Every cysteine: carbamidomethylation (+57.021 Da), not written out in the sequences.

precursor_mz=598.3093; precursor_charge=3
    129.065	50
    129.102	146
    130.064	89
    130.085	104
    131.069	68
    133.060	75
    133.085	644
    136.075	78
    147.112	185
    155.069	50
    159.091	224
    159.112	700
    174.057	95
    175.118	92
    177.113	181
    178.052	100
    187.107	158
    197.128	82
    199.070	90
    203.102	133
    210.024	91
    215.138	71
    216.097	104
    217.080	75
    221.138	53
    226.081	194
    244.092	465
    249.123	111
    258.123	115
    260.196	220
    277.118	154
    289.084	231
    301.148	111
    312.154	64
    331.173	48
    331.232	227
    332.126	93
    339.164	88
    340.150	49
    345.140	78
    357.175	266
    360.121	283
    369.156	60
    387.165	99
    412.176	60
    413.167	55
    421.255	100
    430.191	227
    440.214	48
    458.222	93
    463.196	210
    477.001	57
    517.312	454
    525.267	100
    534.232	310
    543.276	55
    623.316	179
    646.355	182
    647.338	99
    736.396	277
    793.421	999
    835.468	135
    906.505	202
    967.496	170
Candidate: SVNELTDQIFEWALK
Certainty: almost certain
Molecular formula: C82H125N19O26; Monoisotopic mass: 1791.9043 Da; Error: +1.0 ppm; Explained intensity: 52%; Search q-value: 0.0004; Measured neutral mass: 1791.906 Da; Residues whose order the peaks leave open: S1-V2, T6-Q8
Fragment annotation:
    129.065	50 <?>
    129.102	146 <y1-H2O+>
    130.064	89 <?>
    130.085	104 <y1-NH3+>
    131.069	68 <?>
    133.060	75 <?>
    133.085	644 <?>
    136.075	78 <?>
    147.112	185 <y1+>
    155.069	50 <?>
    159.091	224 <imm W>
    159.112	700 <a2+>
    174.057	95 <?>
    175.118	92 <?>
    177.113	181 <?>
    178.052	100 <?>
    187.107	158 <b2+>
    197.128	82 <?>
    199.070	90 <?>
    203.102	133 <?>
    210.024	91 <?>
    215.138	71 <?>
    216.097	104 <?>
    217.080	75 <?>
    221.138	53 <?>
    226.081	194 <?>
    244.092	465 <?>
    249.123	111 <?>
    258.123	115 <?>
    260.196	220 <y2+>
    277.118	154 <?>
    289.084	231 <?>
    301.148	111 <b3+>
    312.154	64 <?>
    331.173	48 <?>
    331.232	227 <y3+>
    332.126	93 <?>
    339.164	88 <internal NEL-H2O>
    340.150	49 <?>
    345.140	78 <internal TDQ>
    357.175	266 <internal NEL>
    360.121	283 <?>
    369.156	60 <internal EWA-H2O>
    387.165	99 <internal EWA>
    412.176	60 <?>
    413.167	55 <b4-NH3+>
    421.255	100 <?>
    430.191	227 <b4+>
    440.214	48 <?>
    458.222	93 <internal NELT>
    463.196	210 <internal FEW>
    477.001	57 <?>
    517.312	454 <y4+>
    525.267	100 <b5-H2O+>
    534.232	310 <internal FEWA>
    543.276	55 <b5+>
    623.316	179 <?>
    646.355	182 <y5+>
    647.338	99 <?>
    736.396	277 <?>
    793.421	999 <y6+>
    835.468	135 <?>
    906.505	202 <y7+>
    967.496	170 <?>

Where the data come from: Sampled organism(s): Mus musculus. Digestion protease: trypsin. The instrument was Q Exactive HF. Note that fragments of known charge are reported as if singly charged.